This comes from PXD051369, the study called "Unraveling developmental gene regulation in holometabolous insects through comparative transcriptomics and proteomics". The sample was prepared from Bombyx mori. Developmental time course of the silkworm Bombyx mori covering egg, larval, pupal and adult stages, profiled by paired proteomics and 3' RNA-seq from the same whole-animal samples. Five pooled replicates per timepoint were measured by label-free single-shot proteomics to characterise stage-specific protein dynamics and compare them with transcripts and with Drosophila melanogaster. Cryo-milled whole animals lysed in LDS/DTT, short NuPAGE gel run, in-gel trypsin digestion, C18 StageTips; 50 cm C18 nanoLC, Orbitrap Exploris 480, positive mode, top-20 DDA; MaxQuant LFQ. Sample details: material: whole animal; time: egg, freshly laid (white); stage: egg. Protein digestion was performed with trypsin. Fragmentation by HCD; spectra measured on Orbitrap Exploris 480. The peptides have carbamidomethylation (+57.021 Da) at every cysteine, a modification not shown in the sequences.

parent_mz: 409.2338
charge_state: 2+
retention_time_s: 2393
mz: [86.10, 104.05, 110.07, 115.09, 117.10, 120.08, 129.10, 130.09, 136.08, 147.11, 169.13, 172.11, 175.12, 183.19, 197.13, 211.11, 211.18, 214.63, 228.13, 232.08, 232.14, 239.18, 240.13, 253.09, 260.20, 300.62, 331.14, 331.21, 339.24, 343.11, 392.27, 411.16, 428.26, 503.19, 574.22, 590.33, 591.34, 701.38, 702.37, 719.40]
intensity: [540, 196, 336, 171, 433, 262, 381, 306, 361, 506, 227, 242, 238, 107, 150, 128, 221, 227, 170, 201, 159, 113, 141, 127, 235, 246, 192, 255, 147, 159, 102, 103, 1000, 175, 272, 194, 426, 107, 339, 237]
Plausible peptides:
- VQACVLK, very likely, 95%
Modified residues: only the fixed ones; Formula: C35H64N10O10S; Precursor mass error: +0.4 ppm; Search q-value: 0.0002; From protein: Lysosomal thiol reductase IP30 (692888, A0A8R2G8H0); Species: Bombyx mori; Residues the ladder does not order: V1-Q2, A3-V5
What each peak is:
imm(L/I): 86.10
y1: 147.11
y1-H2O: 129.10
y1-NH3: 130.09
y2: 260.20
y5: 590.33
internal-ACV: 331.14
b2: 228.13
b2-NH3: 211.11